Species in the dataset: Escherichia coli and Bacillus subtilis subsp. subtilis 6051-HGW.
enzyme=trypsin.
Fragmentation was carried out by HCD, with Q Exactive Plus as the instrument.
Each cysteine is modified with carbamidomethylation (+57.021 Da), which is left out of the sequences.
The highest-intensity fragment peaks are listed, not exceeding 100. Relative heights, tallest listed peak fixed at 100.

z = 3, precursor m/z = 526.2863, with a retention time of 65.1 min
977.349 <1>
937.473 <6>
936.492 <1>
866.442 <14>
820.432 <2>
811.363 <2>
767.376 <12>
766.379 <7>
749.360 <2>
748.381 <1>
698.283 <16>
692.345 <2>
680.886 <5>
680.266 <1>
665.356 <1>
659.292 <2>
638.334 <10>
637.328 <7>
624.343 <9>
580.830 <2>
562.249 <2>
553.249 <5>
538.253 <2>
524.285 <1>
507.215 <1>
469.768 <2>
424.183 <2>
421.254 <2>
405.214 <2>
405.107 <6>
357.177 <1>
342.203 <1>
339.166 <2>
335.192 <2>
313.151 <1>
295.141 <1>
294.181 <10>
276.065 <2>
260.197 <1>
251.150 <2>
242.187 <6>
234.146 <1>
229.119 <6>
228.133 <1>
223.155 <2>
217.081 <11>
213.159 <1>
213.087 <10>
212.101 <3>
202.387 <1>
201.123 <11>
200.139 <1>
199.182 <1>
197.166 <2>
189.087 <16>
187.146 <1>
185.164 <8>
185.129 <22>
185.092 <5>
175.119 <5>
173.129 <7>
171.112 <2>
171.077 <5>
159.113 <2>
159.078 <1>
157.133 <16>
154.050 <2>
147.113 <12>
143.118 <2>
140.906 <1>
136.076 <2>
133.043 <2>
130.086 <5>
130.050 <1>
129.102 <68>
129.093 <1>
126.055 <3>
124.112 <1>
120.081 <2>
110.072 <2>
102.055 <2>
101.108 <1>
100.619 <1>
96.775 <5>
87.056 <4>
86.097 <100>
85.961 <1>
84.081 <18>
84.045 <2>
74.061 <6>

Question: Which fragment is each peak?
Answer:
m/z 147.113: y_1 +K
m/z 74.061: y_1²⁺
m/z 234.146: y_2 +S
m/z 335.192: y_3 +T
m/z 692.345: y_6 +DLE
m/z 820.432: y_7 +K
m/z 524.285: y_9²⁺ +LN
m/z 580.830: y_10²⁺ +I
m/z 624.343: y_11²⁺ +S
m/z 680.886: y_12²⁺ +I
m/z 217.081: b_2 +SE
m/z 129.102: y_1-H2O
m/z 130.086: y_1-NH3
m/z 189.087: a_2
m/z 84.045: imm(E-H2O)
m/z 84.081: imm(K-NH3)
m/z 86.097: imm(L/I)
m/z 87.056: imm(N)
m/z 101.108: imm(K)
m/z 102.055: imm(E)

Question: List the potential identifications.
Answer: SEISILNKDLETSK
Confidence: almost certain

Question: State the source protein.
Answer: FlaA locus 22.9 kDa protein (ylxF, P23454, Bacillus subtilis), residues 88 to 101.